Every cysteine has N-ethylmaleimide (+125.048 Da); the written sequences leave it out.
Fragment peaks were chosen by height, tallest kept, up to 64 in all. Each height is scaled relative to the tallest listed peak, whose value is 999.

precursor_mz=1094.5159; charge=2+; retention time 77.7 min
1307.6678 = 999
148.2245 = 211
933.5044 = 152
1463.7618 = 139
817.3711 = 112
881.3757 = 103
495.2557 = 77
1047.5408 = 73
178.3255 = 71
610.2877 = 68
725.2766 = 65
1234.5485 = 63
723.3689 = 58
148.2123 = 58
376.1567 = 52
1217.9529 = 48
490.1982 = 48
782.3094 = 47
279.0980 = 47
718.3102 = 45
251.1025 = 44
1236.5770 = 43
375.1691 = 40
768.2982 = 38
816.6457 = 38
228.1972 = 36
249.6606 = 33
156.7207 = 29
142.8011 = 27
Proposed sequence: DYIDM(ox)AGVPYNPLLDQGYK
Match confidence: 0.99
Modifications: oxidation on M5
Elemental formula: C99H146N22O32S
Precursor error: -1.0 ppm
Bond coverage: 9 of 18
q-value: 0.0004
Stretches of unproven order: D1-Y2, I3-A6, P9-Y10, P12-L13, Q16-K19
Explained peaks: 1307.6678 [y11], 933.5044 [y8], 1463.7618 [y13], 817.3711 [b8-CH4SO], 881.3757 [b8], 495.2557 [y4], 1047.5408 [y9], 610.2877 [y5], 725.2766 [b6], 723.3689 [y6], 376.1567 [int. IDM(ox)], 782.3094 [b7], 279.0980 [b2], 718.3102 [b7-CH4SO], 251.1025 [a2], 375.1691 [int. PYN]

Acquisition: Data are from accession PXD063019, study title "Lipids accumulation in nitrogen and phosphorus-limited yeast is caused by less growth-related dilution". The study covers Yarrowia lipolytica and Rhodotorula toruloides. Sample conditions: strain: IFO0880; material: cells; method: label-free data-dependent acquisition, Orbitrap Fusion Lumos. Protease for the digest: trypsin. Ion dissociation was performed by HCD.